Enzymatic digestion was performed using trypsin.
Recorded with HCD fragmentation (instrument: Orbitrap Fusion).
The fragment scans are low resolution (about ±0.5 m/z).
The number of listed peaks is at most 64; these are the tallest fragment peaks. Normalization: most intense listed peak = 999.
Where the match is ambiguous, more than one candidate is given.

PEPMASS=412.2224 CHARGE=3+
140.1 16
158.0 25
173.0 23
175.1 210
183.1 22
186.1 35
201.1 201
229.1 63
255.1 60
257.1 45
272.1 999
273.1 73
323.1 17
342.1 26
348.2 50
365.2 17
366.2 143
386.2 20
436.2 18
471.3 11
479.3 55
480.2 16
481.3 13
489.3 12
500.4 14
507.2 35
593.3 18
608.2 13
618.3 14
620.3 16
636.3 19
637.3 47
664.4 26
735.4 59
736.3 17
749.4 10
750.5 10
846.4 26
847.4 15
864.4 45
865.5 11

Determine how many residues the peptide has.
11 residues in total.

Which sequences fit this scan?
VEAANIHIDPR
Match probability: 0.99
Close rivals: none

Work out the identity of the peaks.
272.1 y_2 or a_3, 175.1 y_1, 201.1 a_2, 229.1 b_2, 255.1 y_2-NH3, 735.4 b_7, 637.3 y_5, 864.4 y_7, 186.1 b_4^2+, 846.4 y_7-H2O, 158.0 y_1-NH3, 736.3 b_7 isotope, 847.4 y_7-H2O isotope, 865.5 y_7 isotope